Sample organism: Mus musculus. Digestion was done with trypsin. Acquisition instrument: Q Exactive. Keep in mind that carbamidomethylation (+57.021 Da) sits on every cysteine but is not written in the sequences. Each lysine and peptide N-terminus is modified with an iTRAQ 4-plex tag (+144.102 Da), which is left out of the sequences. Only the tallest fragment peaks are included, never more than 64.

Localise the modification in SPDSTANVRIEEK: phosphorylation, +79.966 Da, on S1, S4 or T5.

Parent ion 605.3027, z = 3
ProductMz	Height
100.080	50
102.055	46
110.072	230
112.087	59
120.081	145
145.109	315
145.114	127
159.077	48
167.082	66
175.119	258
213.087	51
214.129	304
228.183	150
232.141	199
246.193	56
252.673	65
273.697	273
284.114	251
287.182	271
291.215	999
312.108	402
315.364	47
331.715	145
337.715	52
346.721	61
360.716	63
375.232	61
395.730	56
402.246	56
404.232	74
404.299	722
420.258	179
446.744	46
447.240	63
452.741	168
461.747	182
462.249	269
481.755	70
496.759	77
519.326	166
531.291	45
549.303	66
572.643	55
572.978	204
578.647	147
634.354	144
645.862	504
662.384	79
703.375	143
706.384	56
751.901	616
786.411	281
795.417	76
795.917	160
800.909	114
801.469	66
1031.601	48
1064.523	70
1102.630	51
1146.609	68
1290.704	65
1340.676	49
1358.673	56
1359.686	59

Judged by b1 at 312.108, y10^2 at 645.862 and y12^2 at 751.901, the fit is to S1 and not to S4. Take b1 at 312.108, y10^2 at 645.862 and y12^2 at 751.901: this evidence fits S1 and not T5. The location is S1: S[+79.9663]PDSTANVRIEEK.

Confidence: firm, 99%
Peak annotations: 102.055 = Imm-E, 112.087 = Imm-R-NH3, 145.109 = tag ion, 284.114 = a1, 291.215 = y1, 312.108 = b1, 402.246 = y2-H2O, 420.258 = y2, 531.291 = y3-H2O, 549.303 = y3, 572.643 = p-H3PO4^3, 645.862 = y10^2, 662.384 = y4, 703.375 = y11^2, 751.901 = y12^2, 801.469 = y5-NH3, 1031.601 = y7, 1102.630 = y8, 1290.704 = y10